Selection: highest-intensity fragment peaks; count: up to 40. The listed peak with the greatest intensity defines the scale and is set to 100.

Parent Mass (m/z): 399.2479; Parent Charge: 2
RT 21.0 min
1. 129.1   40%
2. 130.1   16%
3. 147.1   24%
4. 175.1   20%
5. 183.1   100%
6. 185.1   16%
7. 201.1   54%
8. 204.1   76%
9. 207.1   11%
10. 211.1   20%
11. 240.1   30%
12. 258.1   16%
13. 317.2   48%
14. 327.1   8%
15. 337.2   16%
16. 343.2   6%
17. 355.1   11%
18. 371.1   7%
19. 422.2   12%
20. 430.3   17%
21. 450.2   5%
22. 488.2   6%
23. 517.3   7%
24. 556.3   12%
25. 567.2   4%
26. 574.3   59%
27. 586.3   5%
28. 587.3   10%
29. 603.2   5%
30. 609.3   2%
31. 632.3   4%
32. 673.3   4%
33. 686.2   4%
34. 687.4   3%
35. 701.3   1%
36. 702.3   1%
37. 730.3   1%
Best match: [-17.0265]-QAKGILGK (prob. 99%)
PTMs: cyclisation to pyroglutamate on the N-terminus | Theoretical neutral mass: 796.4807 Da | Mass error: +0.7 ppm | Intensity explained: 45% | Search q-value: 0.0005 | From protein: Protein unc-13 homolog D (Unc13d, B2RUP2) | Position in protein: 118-125
Ion assignments:
y1-H2O	129.1
y1	147.1
b2	183.1
y2	204.1
y3	317.2
y4	430.3

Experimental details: Proteins were subjected to digestion with trypsin. Spectra were recorded on Orbitrap Fusion using HCD fragmentation. Fragment m/z values are accurate only to about 0.5.